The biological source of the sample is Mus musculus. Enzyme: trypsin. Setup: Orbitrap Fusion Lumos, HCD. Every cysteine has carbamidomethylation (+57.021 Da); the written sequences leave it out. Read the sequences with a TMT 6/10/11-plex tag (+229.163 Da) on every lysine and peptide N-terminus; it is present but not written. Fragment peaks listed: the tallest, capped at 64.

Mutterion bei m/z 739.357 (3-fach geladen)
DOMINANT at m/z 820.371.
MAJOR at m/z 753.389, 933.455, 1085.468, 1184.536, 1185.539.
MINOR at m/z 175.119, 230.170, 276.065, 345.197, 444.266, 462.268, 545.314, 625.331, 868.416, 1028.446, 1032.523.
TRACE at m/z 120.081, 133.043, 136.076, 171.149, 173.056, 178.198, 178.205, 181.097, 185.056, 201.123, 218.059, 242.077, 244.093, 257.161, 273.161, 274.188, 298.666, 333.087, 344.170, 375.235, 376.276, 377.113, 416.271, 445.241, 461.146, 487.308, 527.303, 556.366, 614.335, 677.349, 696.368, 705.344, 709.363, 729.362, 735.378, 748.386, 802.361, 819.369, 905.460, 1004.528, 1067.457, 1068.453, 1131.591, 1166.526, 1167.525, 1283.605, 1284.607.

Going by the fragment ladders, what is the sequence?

Given a precursor m/z of 739.357 and a charge of 3+, the neutral mass equals 2215.049 Da.

y series, read from the C-terminus, beginning at water plus a proton (19.018):
y1 175.119: +156.101 = R
y2 274.188: +99.069 = V
y3 375.235: +101.047 = T
y4 462.268: +87.033 = S
y5 625.331: +163.063 = Y
y6 696.368: +71.037 = A
y7 753.389: +57.021 = G
y8 868.416: +115.027 = D
y9 1028.446: +160.030 = C(+57.02)
y10 1085.468: +57.022 = G
y11 1184.536: +99.068 = V
y12 1283.605: +99.069 = V
What is left from the last y ion to MH+: 932.45 = a gap, not read here

b series, read from the N-terminus, beginning at a proton (1.007):
b1 345.197: +344.190 = D with the terminal +229.16
b2 444.266: +99.069 = V
b3 545.314: +101.048 = T
b4 705.344: +160.030 = C(+57.02)
b5 820.371: +115.027 = D
b6 933.455: +113.084 = L/I
b7 1032.523: +99.068 = V
b8 1131.591: +99.068 = V

The peptide DVTCDLVVGCDGAYSTVR is the match, with a theoretical mass of 2215.045 Da. Note that the steps do not separate L from I.

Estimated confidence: very strong
Assignments: 175.119: y1 | 274.188: y2 | 375.235: y3 | 462.268: y4 | 625.331: y5 | 696.368: y6 | 753.389: y7 | 868.416: y8 | 1028.446: y9 | 1085.468: y10 | 1184.536: y11 | 1283.605: y12 | 345.197: b1 | 444.266: b2 | 545.314: b3 | 705.344: b4 | 820.371: b5 | 933.455: b6 | 1032.523: b7 | 1131.591: b8 | 257.161: y2-NH3 | 445.241: y4-NH3 | 735.378: y7-H2O | 1067.457: y10-H2O | 1166.526: y11-H2O | 527.303: b3-H2O | 802.361: b5-H2O | 416.271: a2 | 677.349: a4 | 905.460: a6 | 1004.528: a7 | 173.056: DG internal | 201.123: VT internal | 218.059: GC internal | 244.093: DGA internal | 276.065: CD internal | 333.087: GCD internal | 377.113: TCD internal | 133.043: imm C(cam) | 136.076: imm Y | 230.170: whole tag | 1068.453: y10-H2O M+1 | 1167.525: y11-H2O M+1 | 1185.539: y11 M+1 | 1284.607: y12 M+1